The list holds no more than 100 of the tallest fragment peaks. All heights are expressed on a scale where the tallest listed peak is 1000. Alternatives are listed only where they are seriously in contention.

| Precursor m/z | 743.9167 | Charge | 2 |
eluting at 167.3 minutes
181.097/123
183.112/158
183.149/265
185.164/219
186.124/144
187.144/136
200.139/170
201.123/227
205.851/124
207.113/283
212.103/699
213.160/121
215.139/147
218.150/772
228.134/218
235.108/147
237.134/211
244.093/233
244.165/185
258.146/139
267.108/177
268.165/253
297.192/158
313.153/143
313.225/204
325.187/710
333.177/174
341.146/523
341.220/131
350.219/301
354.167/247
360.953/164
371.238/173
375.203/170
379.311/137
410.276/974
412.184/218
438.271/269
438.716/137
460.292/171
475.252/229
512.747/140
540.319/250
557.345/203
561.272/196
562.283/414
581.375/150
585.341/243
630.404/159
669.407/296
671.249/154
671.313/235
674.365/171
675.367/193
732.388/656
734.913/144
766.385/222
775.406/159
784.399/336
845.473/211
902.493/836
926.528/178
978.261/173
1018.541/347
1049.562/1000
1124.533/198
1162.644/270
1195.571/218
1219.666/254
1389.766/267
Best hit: PGLGLFGLGLSAADAK
Reliability: 0.99
PTMs: none; Monoisotopic mass: 1485.8191 Da; Precursor error: -0.2 ppm; Share of listed intensity explained: 50%; Source protein: Oxidoreductase, short-chain dehydrogenase/reductase family (CT1774, Q8KBL2); Location: 376-391; Organism: Chlorobaculum tepidum; Cleavage: one end was not made by the enzyme; Order taken from the database: G2-L3, A15-K16
Fragment assignments: 200.139 y2-H2O | 201.123 y2-NH3 | 218.150 y2 | 228.134 GLG internal | 258.146 GLS internal | 268.165 b3 | 297.192 a4 | 325.187 b4 | 333.177 y3 | 341.220 GLGL internal | 375.203 GLFG internal | 410.276 a5 | 438.271 b5 | 475.252 y5 | 557.345 a6 | 562.283 y6 | 585.341 b6 | 675.367 y7 | 732.388 y8 | 734.913 p-H2O^2+ | 845.473 y9 | 902.493 y10 | 1049.562 y11 | 1162.644 y12 | 1219.666 y13 | 1389.766 y15

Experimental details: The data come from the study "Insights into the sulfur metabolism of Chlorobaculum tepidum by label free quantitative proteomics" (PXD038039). Species of origin: Chlorobaculum tepidum TLS. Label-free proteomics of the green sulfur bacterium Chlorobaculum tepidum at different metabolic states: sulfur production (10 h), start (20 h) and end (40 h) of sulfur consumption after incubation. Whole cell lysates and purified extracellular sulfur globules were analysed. Digestion enzyme: trypsin. Peptide fragmentation: HCD.